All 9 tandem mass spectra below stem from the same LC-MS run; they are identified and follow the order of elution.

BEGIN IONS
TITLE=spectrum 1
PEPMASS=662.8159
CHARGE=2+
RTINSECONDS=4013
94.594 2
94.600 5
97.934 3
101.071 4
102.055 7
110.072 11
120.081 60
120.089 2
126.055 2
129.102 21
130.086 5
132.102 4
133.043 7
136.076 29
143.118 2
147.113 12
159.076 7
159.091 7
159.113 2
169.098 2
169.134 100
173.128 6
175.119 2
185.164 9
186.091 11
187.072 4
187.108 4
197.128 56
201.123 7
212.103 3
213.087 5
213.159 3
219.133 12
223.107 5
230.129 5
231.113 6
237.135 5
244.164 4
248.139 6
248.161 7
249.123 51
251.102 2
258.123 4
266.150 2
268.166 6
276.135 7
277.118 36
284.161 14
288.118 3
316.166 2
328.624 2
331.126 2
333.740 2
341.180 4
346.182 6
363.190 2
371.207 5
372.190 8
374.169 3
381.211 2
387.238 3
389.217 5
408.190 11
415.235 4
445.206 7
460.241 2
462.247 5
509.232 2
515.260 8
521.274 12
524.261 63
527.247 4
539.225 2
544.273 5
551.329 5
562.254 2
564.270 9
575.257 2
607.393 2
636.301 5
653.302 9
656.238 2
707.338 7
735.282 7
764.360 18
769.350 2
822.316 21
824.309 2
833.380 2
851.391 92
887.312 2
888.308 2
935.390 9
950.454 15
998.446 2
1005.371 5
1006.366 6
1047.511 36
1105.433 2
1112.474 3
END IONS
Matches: {"FEPVSGADLC(+57.02)TK via the M+1 peak": "high, 99%"}
Identified fragments: 102.055: Imm-E, 120.081: Imm-F, 129.102: y1-H2O, 130.086: y1-NH3, 133.043: Imm-C(cam), 147.113: y1, 159.076: int(AD-CO), 159.113: int(VS-CO), 169.098: int(VS-H2O), 169.134: int(PV-CO), 187.072: int(AD), 187.108: int(VS), 197.128: int(PV), 248.161: y2, 249.123: a2, 266.150: int(PVS-H2O), 277.118: b2, 284.161: int(PVS), 331.126: int(SGAD), 341.180: int(PVSG), 374.169: b3, 408.190: y3, 515.260: y10-H2O++, 521.274: y4, 524.261: y10++, 527.247: int(PVSGAD), 636.301: y5, 707.338: y6, 764.360: y7, 833.380: y8-H2O, 851.391: y8, 950.454: y9, 1047.511: y10

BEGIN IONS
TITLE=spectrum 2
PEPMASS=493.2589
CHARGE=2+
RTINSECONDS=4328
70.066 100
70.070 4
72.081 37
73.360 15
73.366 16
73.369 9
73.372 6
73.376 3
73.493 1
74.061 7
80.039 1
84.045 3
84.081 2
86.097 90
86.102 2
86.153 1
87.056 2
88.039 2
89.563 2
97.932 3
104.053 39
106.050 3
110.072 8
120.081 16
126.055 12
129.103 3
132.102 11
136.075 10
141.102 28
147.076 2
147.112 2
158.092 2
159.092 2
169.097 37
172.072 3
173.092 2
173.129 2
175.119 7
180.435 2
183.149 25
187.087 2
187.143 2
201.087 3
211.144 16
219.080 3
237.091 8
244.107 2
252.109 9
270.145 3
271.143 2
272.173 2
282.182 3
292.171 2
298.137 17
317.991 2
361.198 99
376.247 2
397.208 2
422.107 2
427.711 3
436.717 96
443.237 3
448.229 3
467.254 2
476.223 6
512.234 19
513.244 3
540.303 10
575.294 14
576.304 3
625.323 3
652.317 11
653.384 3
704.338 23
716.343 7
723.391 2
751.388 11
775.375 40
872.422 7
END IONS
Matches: {"LPAEVDWR": "high, 99%"}
Error: +0.4 ppm
Termini: one end was not made by the enzyme
Identified fragments: 70.066: Imm-P, 72.081: Imm-V, 84.045: Imm-E-H2O, 86.097: Imm-L/I, 88.039: Imm-D, 141.102: int(PA-CO), 158.092: y1-NH3, 159.092: Imm-W, 169.097: int(PA), 173.092: int(AE-CO), 175.119: y1, 183.149: a2, 201.087: int(AE), 211.144: b2, 282.182: b3, 298.137: int(PAE), 361.198: y2, 397.208: int(PAEV), 427.711: y7-H2O++, 436.717: y7++, 476.223: y3, 512.234: int(PAEVD), 575.294: y4, 625.323: b6, 704.338: y5, 775.375: y6, 872.422: y7

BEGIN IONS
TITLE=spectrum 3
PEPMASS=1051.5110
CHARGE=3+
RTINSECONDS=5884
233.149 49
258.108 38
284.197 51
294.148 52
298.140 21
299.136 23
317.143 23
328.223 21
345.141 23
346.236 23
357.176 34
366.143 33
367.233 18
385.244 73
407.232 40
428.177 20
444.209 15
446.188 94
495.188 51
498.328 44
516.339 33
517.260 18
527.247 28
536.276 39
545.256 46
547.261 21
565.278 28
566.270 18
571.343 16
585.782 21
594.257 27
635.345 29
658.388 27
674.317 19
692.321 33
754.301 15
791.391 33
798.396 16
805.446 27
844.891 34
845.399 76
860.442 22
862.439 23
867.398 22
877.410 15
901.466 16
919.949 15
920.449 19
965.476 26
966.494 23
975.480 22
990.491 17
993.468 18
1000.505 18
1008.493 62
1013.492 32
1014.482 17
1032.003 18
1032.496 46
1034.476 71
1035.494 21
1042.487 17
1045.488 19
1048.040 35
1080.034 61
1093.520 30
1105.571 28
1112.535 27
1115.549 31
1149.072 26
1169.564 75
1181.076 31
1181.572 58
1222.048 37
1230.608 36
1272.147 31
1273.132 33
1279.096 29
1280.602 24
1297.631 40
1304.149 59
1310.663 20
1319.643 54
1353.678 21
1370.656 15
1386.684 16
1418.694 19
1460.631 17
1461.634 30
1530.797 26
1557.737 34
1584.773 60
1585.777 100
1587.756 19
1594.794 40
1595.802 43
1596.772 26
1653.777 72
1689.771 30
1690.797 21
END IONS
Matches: {"TSQEVFVMAPHSKDPSIQGFC(+57.02)GIVEIM(+15.99)K via the M+1 peak": "high, 99%"}
Identified fragments: 294.148: y2, 299.136: b3-H2O, 317.143: b3, 345.141: int(SQE), 357.176: int(QEV), 407.232: y3, 428.177: b4-H2O, 444.209: int(SQEV), 446.188: b4, 517.260: a5, 527.247: b5-H2O, 536.276: y4, 545.256: b5, 571.343: y5-CH4SO, 635.345: y5, 674.317: b6-H2O, 692.321: b6, 791.391: b7, 805.446: y7, 965.476: y8, 993.468: b9, 1045.488: parent-NH3+++, 1048.040: y19-CH4SO++, 1080.034: y19++, 1105.571: y10-CH4SO, 1112.535: y9, 1115.549: y20++, 1149.072: y21-CH4SO++, 1169.564: y10, 1181.076: y21++, 1181.572: y21++ isotope, 1230.608: y22++, 1272.147: y23-CH4SO++, 1280.602: y11-NH3, 1297.631: y11, 1304.149: y23++, 1353.678: y24++, 1530.797: y14-CH4SO, 1557.737: b14, 1594.794: y14, 1595.802: y14 isotope

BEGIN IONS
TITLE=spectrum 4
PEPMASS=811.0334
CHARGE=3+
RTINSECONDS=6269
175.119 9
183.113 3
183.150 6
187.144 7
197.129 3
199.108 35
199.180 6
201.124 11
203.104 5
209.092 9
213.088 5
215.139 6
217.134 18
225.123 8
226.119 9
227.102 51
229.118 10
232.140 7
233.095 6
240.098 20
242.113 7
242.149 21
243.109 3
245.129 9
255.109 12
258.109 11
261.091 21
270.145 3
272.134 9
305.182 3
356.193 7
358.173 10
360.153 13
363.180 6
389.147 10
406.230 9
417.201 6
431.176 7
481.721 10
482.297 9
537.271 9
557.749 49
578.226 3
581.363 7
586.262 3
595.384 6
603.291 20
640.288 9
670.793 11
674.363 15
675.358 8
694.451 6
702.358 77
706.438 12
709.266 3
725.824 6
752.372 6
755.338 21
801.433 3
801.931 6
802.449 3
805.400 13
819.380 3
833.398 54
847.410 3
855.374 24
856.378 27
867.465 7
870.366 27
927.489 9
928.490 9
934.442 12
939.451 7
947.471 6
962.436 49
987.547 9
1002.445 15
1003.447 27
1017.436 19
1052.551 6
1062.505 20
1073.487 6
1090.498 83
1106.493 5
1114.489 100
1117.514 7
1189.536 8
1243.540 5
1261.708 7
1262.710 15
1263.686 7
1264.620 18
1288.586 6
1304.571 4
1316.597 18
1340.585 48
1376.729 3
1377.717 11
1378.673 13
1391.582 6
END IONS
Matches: {"DRPSFVMEQPEPFDSMMTSAK via the M+1 peak": "high, 99%"}
Identified fragments: 199.108: int(PE-CO), 201.124: y2-NH3, 209.092: int(PE-H2O), 217.134: int(PF-CO), 226.119: int(QP), 227.102: int(PE), 233.095: int(MT), 240.098: int(EQ-H2O), 245.129: int(PF), 255.109: b2-NH3, 258.109: int(EQ), 261.091: int(ME), 272.134: b2, 305.182: y3, 360.153: int(PFD), 389.147: int(MEQ), 406.230: y4, 417.201: b7++, 481.721: b8++, 537.271: y5, 557.749: y10++, 578.226: int(PFDSM), 586.262: b5-NH3, 603.291: b5, 670.793: y12++, 674.363: a6, 702.358: b6, 709.266: int(PFDSMM), 725.824: y13-H2O++, 755.338: y7, 805.400: a7, 833.398: b7, 870.366: y8, 934.442: a8, 962.436: b8, 1017.436: y9, 1062.505: a9, 1073.487: b9-NH3, 1090.498: b9, 1114.489: y10, 1243.540: y11, 1316.597: b11, 1340.585: y12

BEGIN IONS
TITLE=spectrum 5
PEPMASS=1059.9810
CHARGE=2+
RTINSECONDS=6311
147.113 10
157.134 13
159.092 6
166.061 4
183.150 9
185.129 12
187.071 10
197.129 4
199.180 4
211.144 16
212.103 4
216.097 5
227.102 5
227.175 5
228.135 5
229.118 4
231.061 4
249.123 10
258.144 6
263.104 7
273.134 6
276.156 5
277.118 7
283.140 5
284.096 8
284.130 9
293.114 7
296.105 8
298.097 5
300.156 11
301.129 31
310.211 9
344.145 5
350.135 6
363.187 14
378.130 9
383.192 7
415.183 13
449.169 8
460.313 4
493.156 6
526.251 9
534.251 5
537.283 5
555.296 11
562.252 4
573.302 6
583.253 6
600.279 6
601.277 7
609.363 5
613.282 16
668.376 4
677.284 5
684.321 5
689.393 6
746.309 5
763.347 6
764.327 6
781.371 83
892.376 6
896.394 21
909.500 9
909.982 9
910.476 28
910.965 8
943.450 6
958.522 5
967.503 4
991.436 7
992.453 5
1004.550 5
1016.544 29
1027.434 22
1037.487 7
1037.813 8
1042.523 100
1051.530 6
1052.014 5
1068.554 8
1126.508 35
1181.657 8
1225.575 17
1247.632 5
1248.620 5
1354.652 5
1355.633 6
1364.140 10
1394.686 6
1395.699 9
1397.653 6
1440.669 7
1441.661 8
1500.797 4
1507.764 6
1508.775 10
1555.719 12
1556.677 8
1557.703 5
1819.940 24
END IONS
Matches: {"ALDDFDSQVVMDPASYSEK via the M+2 peak": "high, 99%"}
Identified fragments: 147.113: y1, 157.134: a2, 185.129: b2, 258.144: y2-H2O, 276.156: y2, 300.156: b3, 344.145: int(LDD), 350.135: int(FDS), 363.187: y3, 378.130: int(DDF), 415.183: b4, 493.156: int(DDFD), 526.251: y4, 562.252: b5, 613.282: y5, 677.284: b6, 684.321: y6, 781.371: y7, 892.376: b8, 896.394: y8, 991.436: b9, 1027.434: y9, 1126.508: y10, 1225.575: y11, 1440.669: y13, 1441.661: y13 isotope

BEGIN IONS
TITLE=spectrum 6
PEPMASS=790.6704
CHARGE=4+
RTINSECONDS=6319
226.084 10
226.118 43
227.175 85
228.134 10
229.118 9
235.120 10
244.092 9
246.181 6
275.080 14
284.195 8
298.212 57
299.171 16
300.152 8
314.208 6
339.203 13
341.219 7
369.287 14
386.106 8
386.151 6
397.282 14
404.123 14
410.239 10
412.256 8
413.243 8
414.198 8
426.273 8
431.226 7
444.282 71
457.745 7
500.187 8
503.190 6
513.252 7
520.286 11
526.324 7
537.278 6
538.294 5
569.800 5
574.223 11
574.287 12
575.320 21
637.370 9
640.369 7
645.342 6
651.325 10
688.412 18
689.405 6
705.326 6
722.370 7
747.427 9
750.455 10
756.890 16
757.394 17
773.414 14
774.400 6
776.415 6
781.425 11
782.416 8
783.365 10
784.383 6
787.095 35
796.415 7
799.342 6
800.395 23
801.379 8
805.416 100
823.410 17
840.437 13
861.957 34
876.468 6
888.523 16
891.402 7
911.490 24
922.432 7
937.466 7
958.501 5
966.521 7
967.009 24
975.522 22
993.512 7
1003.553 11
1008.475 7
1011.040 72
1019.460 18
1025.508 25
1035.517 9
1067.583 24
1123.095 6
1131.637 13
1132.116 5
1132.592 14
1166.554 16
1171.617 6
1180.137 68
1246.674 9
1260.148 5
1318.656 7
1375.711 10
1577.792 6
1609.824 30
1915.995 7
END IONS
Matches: {"LLAVENC(+57.02)PQIAQVLPHEDKDSILMPTVK via the M+1 peak": "high, 99%"}
Identified fragments: 226.084: int(EN-H2O), 226.118: int(PQ), 227.175: b2, 228.134: int(QV), 229.118: int(VE), 235.120: int(PH), 244.092: int(EN), 246.181: y2, 275.080: int(NC(+57.02)), 284.195: int(LAV), 298.212: b3, 299.171: int(AQV), 314.208: int(SIL), 339.203: int(PQI), 341.219: int(QVL), 369.287: a4, 386.151: int(C(+57.02)PQ), 397.282: b4, 404.123: int(ENC(+57.02)), 410.239: int(PQIA), 412.256: int(IAQV), 413.243: int(LAVE), 414.198: int(AVEN), 426.273: y4-H2O, 444.282: y4, 503.190: int(VENC(+57.02)), 526.324: b5, 537.278: y14+++, 575.320: y5, 637.370: int(PQIAQV), 640.369: b6, 688.412: y6, 756.890: y13++, 757.394: y13++ isotope, 783.365: b7-NH3, 787.095: y21+++, 796.415: y14-H2O++, 800.395: b7, 805.416: y14++, 840.437: y22+++, 861.957: y15++, 888.523: y8, 911.490: y16++, 966.521: y17-H2O++, 967.009: y17-NH3++, 975.522: y17++, 1003.553: y9, 1008.475: b9-NH3, 1011.040: y18++, 1025.508: b9, 1067.583: y19++, 1123.095: y20-NH3++, 1131.637: y10, 1171.617: y21-NH3++, 1180.137: y21++, 1246.674: y11, 1260.148: y22++, 1375.711: y12, 1609.824: y14

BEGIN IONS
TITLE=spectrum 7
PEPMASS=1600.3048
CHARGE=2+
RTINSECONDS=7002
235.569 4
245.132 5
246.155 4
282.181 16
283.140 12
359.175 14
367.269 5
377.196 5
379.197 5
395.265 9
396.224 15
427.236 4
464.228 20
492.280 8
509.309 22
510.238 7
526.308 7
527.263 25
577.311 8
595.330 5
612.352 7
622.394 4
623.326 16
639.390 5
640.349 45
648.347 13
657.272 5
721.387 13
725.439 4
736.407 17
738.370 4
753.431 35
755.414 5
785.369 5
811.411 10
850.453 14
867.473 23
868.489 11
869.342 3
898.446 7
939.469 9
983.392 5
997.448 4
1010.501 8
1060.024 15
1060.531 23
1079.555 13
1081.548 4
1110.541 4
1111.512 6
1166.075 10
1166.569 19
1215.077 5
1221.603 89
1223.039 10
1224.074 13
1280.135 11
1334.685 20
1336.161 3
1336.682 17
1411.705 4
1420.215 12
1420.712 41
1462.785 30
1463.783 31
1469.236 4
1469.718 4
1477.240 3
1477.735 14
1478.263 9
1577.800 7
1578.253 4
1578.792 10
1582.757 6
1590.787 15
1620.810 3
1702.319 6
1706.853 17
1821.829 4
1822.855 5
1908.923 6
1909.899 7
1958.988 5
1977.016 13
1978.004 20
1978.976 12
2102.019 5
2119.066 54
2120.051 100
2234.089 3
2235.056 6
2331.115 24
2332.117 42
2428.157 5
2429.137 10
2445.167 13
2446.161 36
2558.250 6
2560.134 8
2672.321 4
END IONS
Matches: {"MINPALINPDPLSDEDKLPNAQYAISMAR via the M+2 peak": "high, 99%"}
Identified fragments: 245.132: b2, 246.155: y2, 282.181: int(PAL), 283.140: int(NPA), 359.175: b3, 377.196: y3, 395.265: int(PALI), 396.224: int(INPA), 464.228: y4, 509.309: int(PALIN), 510.238: b5-NH3, 527.263: b5, 577.311: y5, 612.352: a6, 623.326: b6-NH3, 640.349: b6, 648.347: y6, 657.272: int(PLSDED), 725.439: a7, 736.407: b7-NH3, 753.431: b7, 811.411: y7, 850.453: b8-NH3, 867.473: b8, 939.469: y8, 1010.501: y9, 1060.024: y19++, 1060.531: y19++ isotope, 1079.555: b10, 1166.075: y21++, 1166.569: y21++ isotope, 1221.603: y11, 1334.685: y12, 1336.161: y24++, 1411.705: y26-NH3++, 1420.215: y26++, 1420.712: y26++ isotope, 1462.785: y13, 1463.783: y13 isotope, 1477.240: y27++, 1477.735: y27++ isotope, 1577.800: y14, 1578.792: y14 isotope, 1590.787: parent-NH3++, 1706.853: y15, 1908.923: y17, 1958.988: b18-H2O, 2102.019: y19-NH3, 2119.066: y19, 2234.089: y20, 2331.115: y21, 2332.117: y21 isotope, 2428.157: y22-NH3, 2445.167: y22, 2446.161: y22 isotope, 2558.250: y23

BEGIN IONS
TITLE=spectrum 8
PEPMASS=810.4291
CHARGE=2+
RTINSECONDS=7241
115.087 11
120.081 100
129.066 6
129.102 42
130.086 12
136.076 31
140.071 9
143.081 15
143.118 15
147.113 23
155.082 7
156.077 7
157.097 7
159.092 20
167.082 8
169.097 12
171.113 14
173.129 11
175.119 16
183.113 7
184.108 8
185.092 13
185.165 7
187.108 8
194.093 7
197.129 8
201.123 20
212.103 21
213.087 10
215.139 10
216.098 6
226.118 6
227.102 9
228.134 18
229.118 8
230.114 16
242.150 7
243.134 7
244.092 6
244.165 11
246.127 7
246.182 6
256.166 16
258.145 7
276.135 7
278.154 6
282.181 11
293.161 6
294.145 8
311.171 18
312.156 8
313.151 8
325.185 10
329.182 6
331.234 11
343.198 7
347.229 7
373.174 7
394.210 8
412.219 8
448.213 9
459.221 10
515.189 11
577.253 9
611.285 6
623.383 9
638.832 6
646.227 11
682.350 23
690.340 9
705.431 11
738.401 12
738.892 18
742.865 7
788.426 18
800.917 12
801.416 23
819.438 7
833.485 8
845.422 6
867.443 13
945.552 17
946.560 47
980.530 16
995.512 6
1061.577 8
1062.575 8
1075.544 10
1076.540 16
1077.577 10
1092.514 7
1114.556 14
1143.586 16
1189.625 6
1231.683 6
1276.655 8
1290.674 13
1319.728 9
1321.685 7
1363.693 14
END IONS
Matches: {"QTVFYLEDYLTVK via the M+1 peak": "fairly high, 90%"}
Identified fragments: 120.081: Imm-F, 129.102: y1-H2O, 130.086: y1-NH3, 136.076: Imm-Y, 147.113: y1, 212.103: b2-H2O, 213.087: b2-NH3, 230.114: b2, 246.182: y2, 311.171: b3-H2O, 312.156: b3-NH3, 329.182: b3, 347.229: y3, 459.221: b4-NH3, 623.383: y5, 738.401: y6, 800.917: parent-H2O++, 801.416: parent-NH3++, 867.443: y7, 980.530: y8, 1143.586: y9, 1290.674: y10

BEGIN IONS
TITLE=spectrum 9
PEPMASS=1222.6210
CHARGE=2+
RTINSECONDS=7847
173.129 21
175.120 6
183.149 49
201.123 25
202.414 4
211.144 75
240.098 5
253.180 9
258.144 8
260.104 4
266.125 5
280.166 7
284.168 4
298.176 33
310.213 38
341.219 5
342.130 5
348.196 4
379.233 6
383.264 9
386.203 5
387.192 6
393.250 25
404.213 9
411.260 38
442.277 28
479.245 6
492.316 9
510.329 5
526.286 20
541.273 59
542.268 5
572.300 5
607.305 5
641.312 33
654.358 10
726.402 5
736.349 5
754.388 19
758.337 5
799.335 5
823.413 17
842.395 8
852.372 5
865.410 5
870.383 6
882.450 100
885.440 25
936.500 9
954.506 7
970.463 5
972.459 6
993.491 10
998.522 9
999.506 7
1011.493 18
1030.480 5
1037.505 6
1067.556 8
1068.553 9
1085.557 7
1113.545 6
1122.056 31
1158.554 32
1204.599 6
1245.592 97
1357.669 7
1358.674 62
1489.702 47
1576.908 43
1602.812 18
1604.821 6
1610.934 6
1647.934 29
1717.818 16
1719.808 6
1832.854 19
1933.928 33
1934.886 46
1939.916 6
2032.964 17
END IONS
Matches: {"SLPIVTDDLMISFEPMLHQEK via the M+1 peak": "high, 99%"}
Identified fragments: 173.129: a2, 183.149: int(LP-CO), 201.123: b2, 211.144: int(LP), 258.144: y2-H2O, 266.125: int(HQ), 280.166: b3-H2O, 298.176: b3, 310.213: int(PIV), 383.264: a4, 386.203: y3-H2O, 387.192: y3-NH3, 393.250: b4-H2O, 404.213: y3, 411.260: b4, 479.245: int(PMLH), 492.316: b5-H2O, 510.329: b5, 526.286: int(PIVTD), 541.273: y4, 607.305: int(PMLHQ), 641.312: int(PIVTDD), 654.358: y5, 726.402: b7, 736.349: y12-H2O++, 823.413: b8-H2O, 882.450: y7, 936.500: b9-H2O, 954.506: b9, 993.491: y8-H2O, 1011.493: y8, 1085.557: b10, 1113.545: y19-NH3++, 1122.056: y19++, 1158.554: y9, 1245.592: y10, 1358.674: y11, 1489.702: y12, 1602.812: y13, 1717.818: y14, 1832.854: y15, 2032.964: y17

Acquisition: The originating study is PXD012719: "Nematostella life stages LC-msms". organism=Nematostella vectensis. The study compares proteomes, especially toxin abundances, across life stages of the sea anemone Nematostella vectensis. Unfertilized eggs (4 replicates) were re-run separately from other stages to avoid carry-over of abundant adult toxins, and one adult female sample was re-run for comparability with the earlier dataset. The proteins had been digested by trypsin. The peptide ions were fragmented by HCD; the mass spectrometer was Q Exactive.